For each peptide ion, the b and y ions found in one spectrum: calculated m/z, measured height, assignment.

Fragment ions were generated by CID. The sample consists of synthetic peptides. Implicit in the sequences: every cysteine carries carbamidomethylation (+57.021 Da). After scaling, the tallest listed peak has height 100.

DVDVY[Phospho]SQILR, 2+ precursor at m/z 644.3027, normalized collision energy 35
1113.486 [11] "b9"
1073.503 [37] "y8"
1000.402 [11] "b8"
958.476 [17] "y7"
887.318 [6] "b7"
859.407 [70] "y6"
759.260 [4] "b6"
672.228 [13] "b5"
616.378 [89] "y5"
586.789 [10] "y9(2+)"
537.255 [100] "y8(2+)"
529.346 [11] "y4"
479.742 [10] "y7(2+)"
430.207 [6] "y6(2+)"
429.198 [15] "b4"
401.287 [16] "y3"
330.130 [27] "b3"
288.203 [12] "y2"
215.103 [8] "b2"

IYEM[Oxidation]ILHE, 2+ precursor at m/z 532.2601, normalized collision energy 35
950.429 [18] "y7"
916.460 [6] "b7"
787.365 [100] "y6"
779.401 [13] "b6"
666.317 [7] "b5"
658.323 [20] "y5"
553.233 [6] "b4"
511.287 [11] "y4"
475.718 [22] "y7(2+)"
458.733 [42] "b7(2+)"
406.197 [7] "b3"
398.203 [12] "y3"
394.186 [5] "y6(2+)"
329.665 [2] "y5(2+)"
285.119 [20] "y2"
277.155 [30] "b2"

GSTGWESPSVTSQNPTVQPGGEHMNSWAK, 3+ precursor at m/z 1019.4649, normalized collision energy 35
1843.846 [4] "b18"
1715.787 [5] "b17"
1638.769 [2] "y15"
1456.667 [2] "y27(2+)"
1455.641 [2] "b28(2+)"
1440.669 [1] "y13"
1420.122 [3] "b27(2+)"
1418.618 [5] "b14"
1406.143 [6] "y26(2+)"
1377.632 [10] "y25(2+)"
1341.600 [8] "y12"
1327.083 [2] "b26(2+)"
1304.575 [3] "b13"
1284.593 [52] "y24(2+)"
1283.567 [2] "b25(2+)"
1226.545 [2] "b24(2+)"
1220.072 [86] "y23(2+)"
1213.542 [23] "y11"
1176.517 [100] "b12"
1128.029 [6] "y21(2+)"
1116.489 [3] "y10"
1089.485 [3] "b11"
1084.513 [6] "y20(2+)"
1059.468 [1] "y9"
1034.979 [15] "y19(2+)"
1002.446 [3] "y8"
988.437 [9] "b10"
984.455 [21] "y18(2+)"
940.939 [3] "y17(2+)"
889.369 [2] "b9"
876.910 [12] "y16(2+)"
873.404 [3] "y7"
819.888 [24] "y15(2+)"
802.337 [1] "b8"
771.362 [2] "y14(2+)"
736.345 [2] "y6"
720.838 [2] "y13(2+)"
705.284 [6] "b7"
671.304 [9] "y12(2+)"
618.252 [4] "b6"
607.275 [25] "y11(2+)"
605.304 [1] "y5"
558.748 [2] "y10(2+)"
489.209 [3] "b5"

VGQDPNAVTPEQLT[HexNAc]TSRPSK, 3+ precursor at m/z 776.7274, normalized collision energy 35
1115.053 [6] "y19(2+)"
1086.543 [3] "y18(2+)"
1022.513 [35] "y17(2+)"
999.492 [1] "b17(2+)"
979.484 [1] "b10"
965.000 [100] "y16(2+)"
916.473 [4] "y15(2+)"
882.432 [2] "b9"
859.452 [4] "y14(2+)"
823.933 [8] "y13(2+)"
723.875 [3] "y11(2+)"
682.315 [4] "b7"
675.378 [2] "y6"
611.278 [2] "b6"
497.235 [1] "b5"
400.183 [15] "b4"
331.198 [1] "y3"
285.156 [3] "b3"
244.153 [1] "y4(2+)"

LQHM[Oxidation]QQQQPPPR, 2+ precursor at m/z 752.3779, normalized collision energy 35
1262.606 [4] "y10"
1135.531 [4] "b9"
1125.547 [9] "y9"
1038.479 [53] "b8"
978.512 [8] "y8"
910.420 [6] "b7"
850.453 [4] "y7"
782.361 [4] "b6"
722.394 [9] "y6"
695.836 [2] "y11(2+)"
654.303 [3] "b5"
631.807 [100] "y10(2+)"
594.336 [8] "y5"
563.277 [2] "y9(2+)"
526.244 [3] "b4"
466.277 [83] "y4"
379.209 [5] "b3"
369.224 [8] "y3"
272.172 [2] "y2"

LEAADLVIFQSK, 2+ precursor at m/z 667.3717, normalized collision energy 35
1220.652 [2] "y11"
1187.631 [6] "b11"
1100.599 [24] "b10"
1091.609 [91] "y10"
1020.572 [30] "y9"
972.540 [27] "b9"
949.535 [49] "y8"
834.508 [31] "y7"
825.472 [69] "b8"
721.424 [68] "y6"
712.388 [59] "b7"
622.356 [91] "y5"
613.319 [41] "b6"
610.830 [5] "y11(2+)"
546.308 [6] "y10(2+)"
510.790 [2] "y9(2+)"
509.272 [100] "y4"
500.235 [19] "b5"
475.271 [1] "y8(2+)"
385.208 [11] "b4"
362.203 [17] "y3"
314.171 [17] "b3"
243.134 [26] "b2"
234.145 [12] "y2"

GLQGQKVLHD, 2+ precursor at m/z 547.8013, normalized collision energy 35
924.490 [3] "y8"
824.499 [44] "b8"
796.431 [38] "y7"
739.410 [3] "y6"
711.415 [12] "b7"
612.346 [4] "b6"
611.351 [8] "y5"
519.291 [13] "y9(2+)"
484.251 [14] "b5"
483.256 [18] "y4"
481.283 [100] "b9(2+)"
462.749 [27] "y8(2+)"
384.188 [13] "y3"
370.208 [2] "y6(2+)"
356.193 [4] "b4"
299.171 [5] "b3"
271.104 [21] "y2"
171.113 [2] "b2"

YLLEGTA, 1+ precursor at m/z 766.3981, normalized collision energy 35
677.350 [100] "b6"
603.335 [4] "y6"
576.303 [31] "b5"
519.281 [60] "b4"
490.251 [42] "y5"
390.239 [12] "b3"
377.167 [15] "y4"
277.155 [13] "b2"
248.124 [5] "y3"

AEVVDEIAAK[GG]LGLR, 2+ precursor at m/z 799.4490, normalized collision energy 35
1423.779 [12] "b13"
1397.811 [1] "y12"
1310.695 [13] "b12"
1298.743 [9] "y11"
1253.674 [23] "b11"
1199.674 [30] "y10"
1140.589 [25] "b10"
1084.647 [21] "y9"
955.605 [35] "y8"
898.452 [38] "b9"
842.521 [100] "y7"
827.415 [20] "b8"
771.484 [93] "y6"
763.930 [5] "y13(2+)"
756.377 [65] "b7"
712.393 [3] "b13(2+)"
700.446 [63] "y5"
699.409 [18] "y12(2+)"
655.851 [5] "b12(2+)"
649.875 [14] "y11(2+)"
643.293 [16] "b6"
627.340 [6] "b11(2+)"
600.341 [6] "y10(2+)"
570.798 [4] "b10(2+)"
542.827 [5] "y9(2+)"
514.251 [5] "b5"
478.306 [1] "y8(2+)"
458.309 [68] "y4"
421.764 [1] "y7(2+)"
399.224 [8] "b4"
345.224 [37] "y3"
300.155 [12] "b3"
288.203 [12] "y2"

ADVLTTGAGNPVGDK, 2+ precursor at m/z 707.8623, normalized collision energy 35
1268.612 [9] "b14"
1153.585 [8] "b13"
1129.585 [9] "y12"
1096.563 [26] "b12"
1016.501 [69] "y11"
997.495 [2] "b11"
915.453 [59] "y10"
900.442 [37] "b10"
814.405 [76] "y9"
786.399 [11] "b9"
757.384 [35] "y8"
729.378 [32] "b8"
686.347 [100] "y7"
672.344 [5] "y14(2+)"
658.341 [13] "b7"
629.325 [24] "y6"
614.830 [15] "y13(2+)"
601.319 [18] "b6"
565.296 [24] "y12(2+)"
515.282 [59] "y5"
500.271 [20] "b5"
458.230 [2] "y10(2+)"
418.230 [2] "y4"
399.224 [13] "b4"
319.161 [25] "y3"
286.140 [12] "b3"
262.140 [4] "y2"

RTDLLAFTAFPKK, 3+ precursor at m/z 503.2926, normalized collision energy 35
909.519 [12] "y8"
838.482 [18] "y7"
817.457 [24] "b7"
691.414 [41] "y6"
681.382 [12] "b12(2+)"
676.385 [6] "y12(2+)"
670.388 [71] "b6"
599.351 [41] "b5"
590.366 [41] "y5"
519.329 [29] "y4"
495.274 [82] "b9(2+)"
486.267 [100] "b4"
459.756 [47] "b8(2+)"
455.263 [24] "y8(2+)"
419.745 [35] "y7(2+)"
409.232 [12] "b7(2+)"
373.183 [18] "b3"
372.261 [35] "y3"
346.211 [12] "y6(2+)"
335.698 [12] "b6(2+)"
295.687 [6] "y5(2+)"
260.168 [12] "y4(2+)"